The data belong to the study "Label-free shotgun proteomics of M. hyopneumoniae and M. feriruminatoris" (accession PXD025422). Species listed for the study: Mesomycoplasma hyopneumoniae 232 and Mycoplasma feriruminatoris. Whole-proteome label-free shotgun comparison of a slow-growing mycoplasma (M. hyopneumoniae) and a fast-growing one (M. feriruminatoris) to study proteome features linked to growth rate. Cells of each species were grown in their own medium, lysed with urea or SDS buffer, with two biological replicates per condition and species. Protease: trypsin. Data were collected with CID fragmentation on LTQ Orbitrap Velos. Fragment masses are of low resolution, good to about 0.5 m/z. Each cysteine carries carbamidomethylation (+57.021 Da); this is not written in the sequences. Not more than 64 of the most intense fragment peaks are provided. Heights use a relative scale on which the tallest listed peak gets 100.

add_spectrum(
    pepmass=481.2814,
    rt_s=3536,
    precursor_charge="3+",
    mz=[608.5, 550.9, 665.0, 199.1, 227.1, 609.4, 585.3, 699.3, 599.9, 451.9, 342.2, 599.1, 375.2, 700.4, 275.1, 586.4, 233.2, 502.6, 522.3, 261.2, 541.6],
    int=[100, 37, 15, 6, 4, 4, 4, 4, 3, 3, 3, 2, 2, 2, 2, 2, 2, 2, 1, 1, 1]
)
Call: LLDPSQISVVDKK
Reliability: 0.90
Not ruled out: none in contention
Modifications: none | Mass error: +2.5 ppm | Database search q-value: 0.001 | Precursor neutral mass: 1440.822 Da | Order not fixed by the main ion series: P4-D11
Interpreted peaks:
* 199.1 = a2
* 227.1 = b2
* 275.1 = y2
* 342.2 = b3
* 375.2 = b7-H2O++
* 550.9 = y10++
* 608.5 = y11++
* 665.0 = y12++